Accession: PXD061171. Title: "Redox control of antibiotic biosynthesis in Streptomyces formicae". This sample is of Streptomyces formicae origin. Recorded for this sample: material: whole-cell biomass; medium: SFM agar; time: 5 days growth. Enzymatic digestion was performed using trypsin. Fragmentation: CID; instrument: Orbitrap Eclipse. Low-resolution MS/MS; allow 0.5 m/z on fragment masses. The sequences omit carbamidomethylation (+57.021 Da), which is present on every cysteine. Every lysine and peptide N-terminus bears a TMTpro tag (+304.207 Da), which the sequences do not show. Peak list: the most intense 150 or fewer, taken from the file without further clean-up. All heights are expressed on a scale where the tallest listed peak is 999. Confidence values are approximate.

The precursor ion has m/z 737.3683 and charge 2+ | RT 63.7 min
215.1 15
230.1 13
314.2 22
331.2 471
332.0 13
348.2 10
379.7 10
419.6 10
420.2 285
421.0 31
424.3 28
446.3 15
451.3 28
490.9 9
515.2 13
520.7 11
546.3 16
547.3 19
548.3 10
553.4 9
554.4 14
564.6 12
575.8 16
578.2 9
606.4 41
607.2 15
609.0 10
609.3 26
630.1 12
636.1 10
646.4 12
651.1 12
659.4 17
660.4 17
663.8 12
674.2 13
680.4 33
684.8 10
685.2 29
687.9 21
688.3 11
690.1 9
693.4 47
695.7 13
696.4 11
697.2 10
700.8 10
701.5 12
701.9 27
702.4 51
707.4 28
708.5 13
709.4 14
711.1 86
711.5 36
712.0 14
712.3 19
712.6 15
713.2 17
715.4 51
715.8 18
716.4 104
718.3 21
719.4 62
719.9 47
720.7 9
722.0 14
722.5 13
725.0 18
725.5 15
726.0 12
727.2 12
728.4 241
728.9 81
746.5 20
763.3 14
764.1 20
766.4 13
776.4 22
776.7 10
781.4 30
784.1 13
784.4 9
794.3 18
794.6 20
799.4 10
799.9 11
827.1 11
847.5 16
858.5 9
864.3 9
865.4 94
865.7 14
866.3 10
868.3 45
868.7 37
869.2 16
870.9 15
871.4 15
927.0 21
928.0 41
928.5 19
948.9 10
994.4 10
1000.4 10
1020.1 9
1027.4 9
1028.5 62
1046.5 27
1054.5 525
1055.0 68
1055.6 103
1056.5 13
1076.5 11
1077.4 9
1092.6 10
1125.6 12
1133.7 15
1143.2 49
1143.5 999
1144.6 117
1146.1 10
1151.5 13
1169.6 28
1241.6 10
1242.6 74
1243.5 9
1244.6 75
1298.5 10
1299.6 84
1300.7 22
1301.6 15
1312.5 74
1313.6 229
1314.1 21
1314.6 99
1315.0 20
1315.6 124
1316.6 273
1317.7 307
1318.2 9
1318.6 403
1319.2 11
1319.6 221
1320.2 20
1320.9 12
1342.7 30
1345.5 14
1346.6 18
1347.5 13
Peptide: DWSTAYDVGR
Reliability: 99%
Mods: only the fixed ones | Calculated monoisotopic mass: 1472.7220 Da | Matched intensity: 44% | Measured neutral mass: 1472.722 Da | Order not fixed by the main ion series: none
Peaks accounted for:
1143.5: b7
1054.5: y9
331.2: y3
420.2: b1
728.4: prec-H2O++
1144.6: b7 iso1
865.4: b5
1299.6: b9
1242.6: b8
1028.5: b6
693.4: b3
868.3: y8
606.4: b2
680.4: y6
781.4: y7
609.3: y5
776.4: b4-H2O
1300.7: b9 iso1
314.2: y3-NH3
607.2: b2 iso1
1243.5: b8 iso1